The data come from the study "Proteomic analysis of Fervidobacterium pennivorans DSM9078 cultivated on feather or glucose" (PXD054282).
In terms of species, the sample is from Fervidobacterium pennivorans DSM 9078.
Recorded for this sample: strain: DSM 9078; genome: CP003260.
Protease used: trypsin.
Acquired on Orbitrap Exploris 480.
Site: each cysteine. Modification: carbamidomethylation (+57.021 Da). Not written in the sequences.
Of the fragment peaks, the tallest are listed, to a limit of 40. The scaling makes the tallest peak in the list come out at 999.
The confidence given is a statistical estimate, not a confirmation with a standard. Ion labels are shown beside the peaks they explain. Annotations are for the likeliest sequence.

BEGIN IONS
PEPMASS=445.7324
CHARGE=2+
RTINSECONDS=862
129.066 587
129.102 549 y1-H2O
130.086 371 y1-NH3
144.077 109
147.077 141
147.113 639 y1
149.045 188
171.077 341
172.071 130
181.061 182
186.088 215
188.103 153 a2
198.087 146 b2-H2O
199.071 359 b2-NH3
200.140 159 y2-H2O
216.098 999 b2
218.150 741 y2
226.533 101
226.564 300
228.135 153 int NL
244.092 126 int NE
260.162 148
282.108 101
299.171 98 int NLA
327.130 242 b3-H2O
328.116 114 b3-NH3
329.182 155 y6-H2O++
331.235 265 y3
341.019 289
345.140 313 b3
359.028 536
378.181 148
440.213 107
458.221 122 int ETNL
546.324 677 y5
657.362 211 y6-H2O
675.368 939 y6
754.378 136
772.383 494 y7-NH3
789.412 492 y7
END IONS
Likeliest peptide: TNETNLAK - 99%
Calculated monoisotopic mass: 889.4505 Da
Explained intensity: 69%
Bond coverage: 6 of 7
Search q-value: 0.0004
Neutral mass: 889.450 Da